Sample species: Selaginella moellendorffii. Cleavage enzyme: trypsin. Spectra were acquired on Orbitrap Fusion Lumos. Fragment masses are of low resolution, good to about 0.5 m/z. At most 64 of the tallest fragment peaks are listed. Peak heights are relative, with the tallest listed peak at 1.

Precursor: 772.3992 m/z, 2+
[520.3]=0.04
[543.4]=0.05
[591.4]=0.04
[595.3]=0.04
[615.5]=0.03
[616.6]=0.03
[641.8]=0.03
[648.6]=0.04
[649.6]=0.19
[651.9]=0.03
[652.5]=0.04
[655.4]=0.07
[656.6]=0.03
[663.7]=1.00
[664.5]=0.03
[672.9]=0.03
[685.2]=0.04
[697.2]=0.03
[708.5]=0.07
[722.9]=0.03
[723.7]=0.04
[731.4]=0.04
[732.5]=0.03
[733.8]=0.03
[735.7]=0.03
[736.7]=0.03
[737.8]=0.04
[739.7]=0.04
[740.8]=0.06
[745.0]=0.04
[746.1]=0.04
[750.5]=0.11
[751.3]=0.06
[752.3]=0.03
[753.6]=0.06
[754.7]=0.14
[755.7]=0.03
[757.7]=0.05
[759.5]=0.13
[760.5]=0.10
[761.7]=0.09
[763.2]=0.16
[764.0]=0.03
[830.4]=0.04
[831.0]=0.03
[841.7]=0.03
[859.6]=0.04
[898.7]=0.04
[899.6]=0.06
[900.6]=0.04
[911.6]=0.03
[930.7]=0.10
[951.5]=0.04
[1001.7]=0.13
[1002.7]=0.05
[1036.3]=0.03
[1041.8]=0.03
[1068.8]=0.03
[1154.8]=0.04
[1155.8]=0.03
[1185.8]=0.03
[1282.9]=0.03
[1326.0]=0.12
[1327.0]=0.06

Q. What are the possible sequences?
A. {"AM[+15.9949]PGGIAAQDLLGTGR": "99%"}

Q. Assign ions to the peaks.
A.
- y(14)++, 663.7
- y(10)+, 1001.7
- y(14)+, 1326.0
- y(9)+, 930.7
- y(14)+ iso1, 1327.0
- b(6)+, 543.4
- y(10)+ iso1, 1002.7
- y(8)+, 859.6
- y(7)+, 731.4
- b(10)-NH3+, 911.6
- y(6)+, 616.6
- y(8)-H2O+, 841.7
- b(11)+, 1041.8

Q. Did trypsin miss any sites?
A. No, none.